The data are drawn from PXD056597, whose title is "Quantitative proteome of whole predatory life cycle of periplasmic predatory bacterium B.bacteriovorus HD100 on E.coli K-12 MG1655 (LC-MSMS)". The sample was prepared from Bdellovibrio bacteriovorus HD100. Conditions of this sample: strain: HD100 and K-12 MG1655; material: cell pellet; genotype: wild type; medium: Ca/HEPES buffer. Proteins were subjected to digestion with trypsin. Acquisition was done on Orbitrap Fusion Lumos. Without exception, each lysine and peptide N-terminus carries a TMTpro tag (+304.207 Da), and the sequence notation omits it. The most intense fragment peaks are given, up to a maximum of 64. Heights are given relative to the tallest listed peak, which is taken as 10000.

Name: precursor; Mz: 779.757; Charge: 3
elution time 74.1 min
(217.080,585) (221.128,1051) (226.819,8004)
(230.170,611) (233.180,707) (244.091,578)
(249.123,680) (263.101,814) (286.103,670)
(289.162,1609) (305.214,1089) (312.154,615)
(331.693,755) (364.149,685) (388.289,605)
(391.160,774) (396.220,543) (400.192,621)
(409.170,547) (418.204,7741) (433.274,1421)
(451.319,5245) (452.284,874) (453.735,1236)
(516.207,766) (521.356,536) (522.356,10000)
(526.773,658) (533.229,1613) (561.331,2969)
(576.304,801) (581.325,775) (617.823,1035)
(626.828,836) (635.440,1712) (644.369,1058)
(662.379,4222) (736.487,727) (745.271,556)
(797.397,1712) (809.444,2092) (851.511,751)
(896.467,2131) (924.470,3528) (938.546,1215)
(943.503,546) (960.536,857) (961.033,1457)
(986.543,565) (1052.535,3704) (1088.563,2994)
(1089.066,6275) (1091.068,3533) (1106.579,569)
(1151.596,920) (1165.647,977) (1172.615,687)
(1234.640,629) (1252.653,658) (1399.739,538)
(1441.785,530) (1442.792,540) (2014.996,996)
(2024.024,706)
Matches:
* QGATFDQVTFSDTIAK [0.99]
Modified residues: only the fixed ones
Chemical formula: C92[13C]14H167N21[15N]4O33
Explained intensity: 42%
Bonds covered: 14 of 15
Organism: Bdellovibrio bacteriovorus
Order not fixed by the main ion series: G2-A3
Ions assigned: 522.356 y2; 451.319 y1; 662.379 b4; 1052.535 b7; 924.470 b6; 561.331 b3; 809.444 b5; 635.440 y3; 433.274 b1; 938.546 y6; 305.214 intact tag; 644.369 b4-H2O; 1151.596 b8; 391.160 internal FDQ; 851.511 y5; 736.487 y4; 364.149 internal TFD; 1252.653 b9; 1234.640 b9-H2O; 1399.739 b10
Likely co-fragmented peptide: FESEVYILSKDEGGR/3 at m/z 779.76, with 289.162 y3; 418.204 y4; 533.229 y5; 581.325 b2; 797.397 b4; 896.467 b5; 1165.647 y8; 1172.615 b7; 1441.785 y10